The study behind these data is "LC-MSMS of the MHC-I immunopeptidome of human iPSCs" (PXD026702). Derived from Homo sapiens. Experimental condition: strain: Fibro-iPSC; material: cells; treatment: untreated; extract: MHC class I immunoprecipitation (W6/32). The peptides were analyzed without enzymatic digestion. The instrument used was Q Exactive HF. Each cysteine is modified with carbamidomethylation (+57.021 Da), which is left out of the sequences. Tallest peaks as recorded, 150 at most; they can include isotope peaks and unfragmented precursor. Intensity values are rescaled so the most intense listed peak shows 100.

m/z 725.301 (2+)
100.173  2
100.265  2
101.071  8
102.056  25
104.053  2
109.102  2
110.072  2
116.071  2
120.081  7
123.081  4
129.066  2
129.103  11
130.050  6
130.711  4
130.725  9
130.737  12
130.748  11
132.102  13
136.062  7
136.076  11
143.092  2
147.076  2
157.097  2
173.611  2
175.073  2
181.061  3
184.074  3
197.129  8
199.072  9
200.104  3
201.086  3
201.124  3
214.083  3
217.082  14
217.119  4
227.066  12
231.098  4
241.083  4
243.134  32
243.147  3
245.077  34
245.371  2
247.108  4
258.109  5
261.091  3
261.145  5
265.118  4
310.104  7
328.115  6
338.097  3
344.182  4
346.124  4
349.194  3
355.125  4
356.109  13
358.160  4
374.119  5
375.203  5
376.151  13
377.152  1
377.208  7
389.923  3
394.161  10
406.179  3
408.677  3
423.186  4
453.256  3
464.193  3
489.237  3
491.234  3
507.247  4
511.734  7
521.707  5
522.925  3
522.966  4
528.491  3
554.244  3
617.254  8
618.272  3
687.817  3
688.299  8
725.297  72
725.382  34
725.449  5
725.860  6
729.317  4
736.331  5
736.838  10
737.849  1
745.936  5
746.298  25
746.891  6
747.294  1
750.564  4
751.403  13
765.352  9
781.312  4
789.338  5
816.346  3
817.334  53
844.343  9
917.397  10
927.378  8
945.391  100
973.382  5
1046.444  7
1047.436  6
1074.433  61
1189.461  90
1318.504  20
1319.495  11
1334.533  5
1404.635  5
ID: [Acetyl]-SSEDREAQEDEL
Confidence: 0.99
Chemical formula: C56H88N16O29
Theoretical neutral mass: 1448.5903 Da
Source protein: E3 ubiquitin-protein ligase RNF14 (RNF14, Q9UBS8)
Protein positions: 2-13
Organism: Homo sapiens
Order not shown by the fragments: D4-R5
Matched peaks: 132.102 = y1; 261.145 = y2; 130.050 = b1; 217.082 = b2; 346.124 = b3; 617.254 = b5; 746.298 = b6; 817.334 = b7; 945.391 = b8; 1074.433 = b9; 1189.461 = b10; 1318.504 = b11; 243.134 = y2-H2O; 358.160 = y3-H2O; 199.072 = b2-H2O; 328.115 = b3-H2O; 927.378 = b8-H2O; 464.193 = b8-H2O^2; 102.056 = a1; 789.338 = a7; 917.397 = a8; 1046.444 = a9; 200.104 = int. AQ; 201.086 = int. EA; 227.066 = int. ED-H2O; 245.077 = int. ED; 258.109 = int. QE; 356.109 = int. EDE-H2O; 374.119 = int. EDE; 101.071 = Q immonium